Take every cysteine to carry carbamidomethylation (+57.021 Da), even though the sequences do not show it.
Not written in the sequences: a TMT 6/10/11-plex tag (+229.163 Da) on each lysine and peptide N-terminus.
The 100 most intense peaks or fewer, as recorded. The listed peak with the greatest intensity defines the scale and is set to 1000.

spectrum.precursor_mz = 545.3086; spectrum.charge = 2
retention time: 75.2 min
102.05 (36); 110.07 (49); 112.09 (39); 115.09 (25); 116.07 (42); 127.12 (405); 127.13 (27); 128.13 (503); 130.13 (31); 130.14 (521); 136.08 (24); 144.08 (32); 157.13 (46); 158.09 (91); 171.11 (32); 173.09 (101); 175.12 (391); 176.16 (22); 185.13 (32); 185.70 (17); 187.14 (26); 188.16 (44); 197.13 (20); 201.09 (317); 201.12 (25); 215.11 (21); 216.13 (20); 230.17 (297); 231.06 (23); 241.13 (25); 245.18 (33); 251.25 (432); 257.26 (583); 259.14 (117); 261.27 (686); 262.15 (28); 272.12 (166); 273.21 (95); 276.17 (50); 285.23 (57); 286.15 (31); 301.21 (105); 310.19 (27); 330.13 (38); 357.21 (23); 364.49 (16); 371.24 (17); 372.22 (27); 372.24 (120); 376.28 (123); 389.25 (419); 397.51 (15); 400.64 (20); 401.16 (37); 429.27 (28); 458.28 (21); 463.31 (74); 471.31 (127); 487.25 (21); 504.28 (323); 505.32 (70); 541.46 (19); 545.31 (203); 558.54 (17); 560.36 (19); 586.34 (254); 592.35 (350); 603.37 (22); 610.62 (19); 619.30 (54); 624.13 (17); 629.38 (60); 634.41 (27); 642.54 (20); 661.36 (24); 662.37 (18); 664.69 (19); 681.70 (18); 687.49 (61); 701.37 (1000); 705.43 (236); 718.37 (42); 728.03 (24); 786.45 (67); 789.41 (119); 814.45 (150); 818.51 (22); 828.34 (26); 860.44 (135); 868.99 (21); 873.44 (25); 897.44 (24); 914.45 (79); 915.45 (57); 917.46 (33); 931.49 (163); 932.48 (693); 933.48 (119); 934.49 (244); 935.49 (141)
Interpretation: AAVDDLTR
How sure: confident, 99%
PTMs: only the fixed ones; Chemical formula: C43[13C]4H81N12[15N]O16; Error: -0.2 ppm; Intensity explained: 48%; Backbone bonds with an ion: 7 of 7; Neutral mass: 1088.603 Da
Assignments: imm. R-17 at 112.09 | reporter at 127.12 | reporter at 127.13 | reporter at 128.13 | reporter at 130.13 | reporter at 130.14 | y1-17 at 158.09 | y1 at 175.12 | cleaved tag at 230.17 | y2-17 at 259.14 | a1 at 273.21 | y2 at 276.17 | b1 at 301.21 | internal VDD at 330.13 | y3-18 at 371.24 | y3-17 at 372.22 | b2 at 372.24 | y3 at 389.25 | internal AVDD at 401.16 | b3 at 471.31 | y4-17 at 487.25 | y4 at 504.28 | p^2 at 545.31 | b4 at 586.34 | y5 at 619.30 | b5 at 701.37 | y6 at 718.37 | a6 at 786.45 | y7 at 789.41 | b6 at 814.45

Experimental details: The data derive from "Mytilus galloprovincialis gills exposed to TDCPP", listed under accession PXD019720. The analysed material came from Mytilus galloprovincialis. Sample conditions: run type: fraction series; material: gills; mixed conditions: control, solvent control (acetone) and TDCPP 10 µg/L at 7 and 28 days; extract: high pH reversed-phase peptide fraction; fraction: fraction 1. The protein sample was treated with trypsin for digestion. MS instrument: LTQ Orbitrap Elite.